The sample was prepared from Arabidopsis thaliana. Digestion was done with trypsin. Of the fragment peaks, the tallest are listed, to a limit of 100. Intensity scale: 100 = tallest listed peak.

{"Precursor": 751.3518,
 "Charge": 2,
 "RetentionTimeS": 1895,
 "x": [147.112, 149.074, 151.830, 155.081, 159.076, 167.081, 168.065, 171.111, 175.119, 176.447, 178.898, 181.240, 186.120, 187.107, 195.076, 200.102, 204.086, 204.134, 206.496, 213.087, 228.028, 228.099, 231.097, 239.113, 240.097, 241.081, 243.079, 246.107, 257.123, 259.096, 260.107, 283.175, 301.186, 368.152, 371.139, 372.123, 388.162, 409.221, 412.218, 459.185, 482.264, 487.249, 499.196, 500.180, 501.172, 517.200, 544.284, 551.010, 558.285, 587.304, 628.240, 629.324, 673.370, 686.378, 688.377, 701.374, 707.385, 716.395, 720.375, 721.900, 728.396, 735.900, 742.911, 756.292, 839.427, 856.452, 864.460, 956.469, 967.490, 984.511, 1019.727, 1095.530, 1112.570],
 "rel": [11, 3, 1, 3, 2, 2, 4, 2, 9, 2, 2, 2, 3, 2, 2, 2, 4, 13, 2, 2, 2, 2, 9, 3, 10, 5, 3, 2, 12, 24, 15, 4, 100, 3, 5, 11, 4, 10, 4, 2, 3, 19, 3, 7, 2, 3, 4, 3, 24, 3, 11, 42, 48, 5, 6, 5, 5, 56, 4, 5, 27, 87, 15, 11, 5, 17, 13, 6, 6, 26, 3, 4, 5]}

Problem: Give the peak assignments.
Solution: 147.112 -> y1 +K; 204.134 -> y2 +G; 301.186 -> y3 +P; 487.249 -> y5 +GE; 558.285 -> y6 +A; 629.324 -> y7 +A; 728.396 -> y8 +V; 856.452 -> y9 +Q; 984.511 -> y10 +Q; 1112.570 -> y11 +Q; 259.096 -> b2 +EE; 187.107 -> y2-NH3; 283.175 -> y3-H2O; 412.218 -> y4-H2O; 839.427 -> y9-NH3; 967.490 -> y10-NH3; 1095.530 -> y11-NH3; 241.081 -> b2-H2O; 372.123 -> b3-H2O; 500.180 -> b4-H2O; 628.240 -> b5-H2O; 756.292 -> b6-H2O; 231.097 -> a2; 155.081 -> internal PG; 171.111 -> internal VA; 200.102 -> internal AAG; 257.123 -> internal QQ; 260.107 -> internal MQ; 388.162 -> internal MQQ

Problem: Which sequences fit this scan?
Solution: EEMQQQVAAGEPGK
Chance of being right: 99%

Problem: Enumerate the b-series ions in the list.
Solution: b2.

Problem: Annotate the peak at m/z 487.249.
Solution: At m/z 487.249: y5, corresponding to the last 5 residues (GEPGK), charge 1+.

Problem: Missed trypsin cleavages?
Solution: It has none.